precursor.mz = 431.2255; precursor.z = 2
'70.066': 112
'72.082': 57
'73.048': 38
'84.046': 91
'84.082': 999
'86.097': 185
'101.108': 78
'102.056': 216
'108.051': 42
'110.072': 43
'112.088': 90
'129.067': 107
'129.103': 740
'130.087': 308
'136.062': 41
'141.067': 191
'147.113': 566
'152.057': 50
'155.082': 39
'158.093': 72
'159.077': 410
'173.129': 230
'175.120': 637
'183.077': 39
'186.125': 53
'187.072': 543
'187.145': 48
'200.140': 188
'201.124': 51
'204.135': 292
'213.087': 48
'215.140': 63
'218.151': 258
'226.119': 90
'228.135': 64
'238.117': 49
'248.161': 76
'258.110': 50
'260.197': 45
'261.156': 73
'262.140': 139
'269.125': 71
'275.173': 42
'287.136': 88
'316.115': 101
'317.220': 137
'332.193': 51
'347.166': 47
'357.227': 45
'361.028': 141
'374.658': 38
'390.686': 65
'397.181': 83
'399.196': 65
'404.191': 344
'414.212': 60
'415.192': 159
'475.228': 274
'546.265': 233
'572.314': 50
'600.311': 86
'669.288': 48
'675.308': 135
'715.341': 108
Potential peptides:
1. SIRNEDK, probability 0.90
Elemental formula: C34H60N12O14; Calculated monoisotopic mass: 860.4352 Da; Mass error: +1.5 ppm; Protein match: DnaJ homolog subfamily B member 1 (DNAJB1, P25685); Protein positions: 196-202; Protein's organism: Homo sapiens; Stretches of unproven order: S1-I2, N4-E5
Peak annotations:
* 84.046 = E-H2O immonium
* 84.082 = K-NH3 immonium
* 86.097 = L/I immonium
* 101.108 = K immonium
* 102.056 = E immonium
* 112.088 = R-NH3 immonium
* 129.103 = y1-H2O
* 130.087 = y1-NH3
* 147.113 = y1
* 173.129 = a2
* 201.124 = b2
* 262.140 = y2
* 357.227 = b3
* 572.314 = a5
* 600.311 = b5
* 715.341 = b6
Looks chimeric with: GEEAAGGDR [z=2] - y1 175.120, b2 187.072, b3 316.115, y3 347.166, y4 404.191, y5 475.228, y6 546.265, y7 675.308

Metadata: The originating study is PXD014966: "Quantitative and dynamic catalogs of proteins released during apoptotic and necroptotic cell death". The specimen is from Homo sapiens. The study maps proteins released by human myeloid cells undergoing TNF-induced apoptosis or necroptosis using label-free proteomics in time-course experiments. These runs are total proteomes of cells treated with vehicle, a caspase inhibitor, or TNF plus a SMAC mimetic for 1 to 7 hours. Sample conditions: treatment: vehicle (DMSO); time: 7 h; method: label-free. Proteolysis: trypsin. Acquired with HCD fragmentation.